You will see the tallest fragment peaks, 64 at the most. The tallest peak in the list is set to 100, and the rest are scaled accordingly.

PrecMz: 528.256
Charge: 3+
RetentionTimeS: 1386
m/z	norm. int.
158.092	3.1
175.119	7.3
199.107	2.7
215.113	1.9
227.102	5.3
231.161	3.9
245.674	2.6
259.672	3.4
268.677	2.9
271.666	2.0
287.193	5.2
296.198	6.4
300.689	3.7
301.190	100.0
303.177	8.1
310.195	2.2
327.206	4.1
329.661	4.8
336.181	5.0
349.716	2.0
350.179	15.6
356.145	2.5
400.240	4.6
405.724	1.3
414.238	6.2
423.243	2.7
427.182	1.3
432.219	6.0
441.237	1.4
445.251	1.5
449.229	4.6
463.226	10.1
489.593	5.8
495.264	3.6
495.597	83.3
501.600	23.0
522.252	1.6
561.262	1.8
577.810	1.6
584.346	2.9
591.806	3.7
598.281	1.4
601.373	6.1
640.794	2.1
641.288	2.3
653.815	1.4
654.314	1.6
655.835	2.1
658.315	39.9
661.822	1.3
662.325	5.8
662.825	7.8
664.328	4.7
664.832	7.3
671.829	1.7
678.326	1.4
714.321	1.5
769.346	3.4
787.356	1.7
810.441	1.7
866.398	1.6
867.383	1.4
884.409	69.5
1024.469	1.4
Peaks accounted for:
y1 +R 175.119
y3 +AG 303.177
y4 +E 432.219
y5 +E 561.262
y6 +P 658.315
y6++ 329.661
y7 +E 787.356
y8 +P 884.409
b1++ +[+304.2071]-R 231.161
b2++ +G 259.672
b3++ +T[+79.9663] 350.179
b5++ +PE 463.226
b8++ +PEE 640.794
y1-NH3 158.092
y2-NH3 215.113
y6-NH3 641.288
y7-H2O 769.346
y8-H2O 866.398
y8-NH3 867.383
y10-H3PO4 1024.469
b3-H3PO4 601.373
b3-H3PO4++ 301.190
b4-H3PO4++ 349.716
b5-H3PO4++ 414.238
b8-H3PO4++ 591.806
b10-H3PO4++ 655.835
precursor-H3PO4+++ 495.597
precursor-H2O+++ 522.252
int PE-CO 199.107
int PE 227.102
int EPE 356.145
int PEEA 427.182
Rank 1: [+304.2071]-RGT[+79.9663]PEPEEAGR
Confidence: 0.99
Mods: a TMTpro tag on the N-terminus and phosphorylation on T3
Calculated mass: 1581.7473 Da
Cleavages seen: 9 of 10
Protein match: Zinc finger and BTB domain-containing protein 47 (ZBTB47, Q9UFB7)
Residues: 388-398
Species: Homo sapiens
Observed mass: 1581.746 Da
Order taken from the database: A9-G10

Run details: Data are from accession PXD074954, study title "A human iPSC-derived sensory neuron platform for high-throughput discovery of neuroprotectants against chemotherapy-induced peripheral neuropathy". The biological material was derived from Homo sapiens. Recorded for this sample: run type: fraction series; extract: Fe-NTA phosphopeptide enrichment; fraction: 17. Digestion enzyme: trypsin. The measurements used Orbitrap Ascend as the mass spectrometer and HCD for fragmentation.